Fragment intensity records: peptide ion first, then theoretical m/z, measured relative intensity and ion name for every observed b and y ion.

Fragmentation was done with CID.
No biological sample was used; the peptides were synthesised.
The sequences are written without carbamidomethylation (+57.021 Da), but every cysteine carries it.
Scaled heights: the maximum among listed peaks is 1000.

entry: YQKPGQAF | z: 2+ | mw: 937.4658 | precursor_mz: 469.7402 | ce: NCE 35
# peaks
> 647.351 1000 (y6)
> 292.129 580 (b2)
> 519.256 390 (y5)
> 387.201 270 (b7²⁺)
> 166.086 100 (y1)
> 773.394 100 (b7)
> 702.357 90 (b6)
> 420.224 80 (b3)
> 237.123 60 (y2)
> 388.208 50 (y7²⁺)
> 775.410 40 (y7)
> 365.182 20 (y3)

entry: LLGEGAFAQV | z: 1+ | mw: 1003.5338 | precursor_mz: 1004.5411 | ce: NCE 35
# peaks
> 887.462 1000 (b9)
> 778.373 570 (y8)
> 759.404 520 (b8)
> 688.366 300 (b7)
> 541.298 110 (b6)
> 592.309 90 (y6)
> 464.250 80 (y4)
> 721.352 50 (y7)
> 891.457 40 (y9)
> 413.239 30 (b4)
> 535.287 30 (y5)
> 470.261 20 (b5)
> 317.182 10 (y3)

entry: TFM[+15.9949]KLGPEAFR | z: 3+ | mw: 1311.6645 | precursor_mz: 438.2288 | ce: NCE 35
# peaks
> 532.781 1000 (y9²⁺)
> 249.123 70 (b2)
> 459.264 70 (y8²⁺)
> 606.316 50 (y10²⁺)
> 310.164 40 (y5²⁺)
> 338.674 20 (y6²⁺)
> 393.224 10 (y3)
> 619.320 10 (y5)
> 676.341 10 (y6)
> 694.359 10 (b6)

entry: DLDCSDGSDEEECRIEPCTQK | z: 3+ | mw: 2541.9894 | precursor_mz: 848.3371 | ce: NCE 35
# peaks
> 1020.418 1000 (y17²⁺)
> 1157.946 840 (y19²⁺)
> 976.902 620 (y16²⁺)
> 919.388 540 (y15²⁺)
> 1100.433 540 (y18²⁺)
> 633.302 190 (y5)
> 890.877 180 (y14²⁺)
> 725.327 150 (y11²⁺)
> 955.854 150 (b16²⁺)
> 789.848 120 (y12²⁺)
> 706.235 100 (b6)
> 344.145 90 (b3)
> 596.284 90 (y9²⁺)
> 762.345 80 (y6)
> 591.208 70 (b5)
> 660.805 70 (y10²⁺)
> 763.256 70 (b7)
> 504.176 60 (b4)
> 516.269 40 (y8²⁺)
> 965.315 30 (b9)
> 834.791 20 (b14²⁺)
> 875.429 20 (y7)
> 1094.358 20 (b10)
> 1223.401 20 (b11)
> 317.155 10 (y5²⁺)
> 438.218 10 (y7²⁺)
> 536.250 10 (y4)
> 1084.396 10 (b18²⁺)
> 1134.920 10 (b19²⁺)

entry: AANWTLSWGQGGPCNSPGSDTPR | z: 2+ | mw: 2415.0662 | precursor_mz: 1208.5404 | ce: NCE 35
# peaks
> 1486.634 1000 (y15)
> 1301.554 740 (y13)
> 729.353 690 (y7)
> 1759.745 430 (y17)
> 1187.511 420 (y11)
> 1687.728 330 (b16)
> 1244.532 320 (y12)
> 1672.713 320 (y16)
> 816.385 270 (y8)
> 930.447 200 (b8)
> 1080.482 180 (y20²⁺)
> 1115.527 170 (b10)
> 1429.612 160 (y14)
> 1172.548 140 (b11)
> 1600.696 120 (b15)
> 1872.829 110 (y18)
> 1137.503 100 (y21²⁺)
> 1229.570 70 (b12)
> 987.468 60 (b9)
> 373.219 50 (y3)
> 622.770 50 (y12²⁺)
> 657.336 50 (b6)
> 1973.877 50 (y19)
> 744.367 40 (b7)
> 488.246 30 (y4)
> 575.278 30 (y5)
> 632.300 30 (y6)
> 936.918 30 (y18²⁺)
> 594.259 20 (y11²⁺)
> 880.376 20 (y17²⁺)
> 1090.458 20 (y10)
> 1841.802 20 (b18)
> 1928.834 20 (b19)

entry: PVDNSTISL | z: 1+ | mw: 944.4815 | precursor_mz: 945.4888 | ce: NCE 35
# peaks
> 513.230 1000 (b5)
> 727.362 843 (b7)
> 426.198 569 (b4)
> 814.394 510 (b8)
> 614.278 431 (b6)
> 312.155 314 (b3)
> 634.341 78 (y6)
> 433.266 39 (y4)
> 749.368 39 (y7)
> 848.436 39 (y8)

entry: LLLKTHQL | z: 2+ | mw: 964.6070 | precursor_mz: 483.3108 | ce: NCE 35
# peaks
> 417.763 1000 (b7²⁺)
> 426.769 780 (y7²⁺)
> 739.446 640 (y6)
> 370.227 360 (y6²⁺)
> 706.461 340 (b6)
> 227.175 320 (b2)
> 626.362 230 (y5)
> 498.267 140 (y4)
> 260.160 80 (y2)
> 340.259 70 (b3)
> 468.354 60 (b4)
> 397.219 50 (y3)
> 834.520 50 (b7)
> 852.530 40 (y7)
> 353.734 30 (b6²⁺)
> 569.402 30 (b5)
> 313.685 10 (y5²⁺)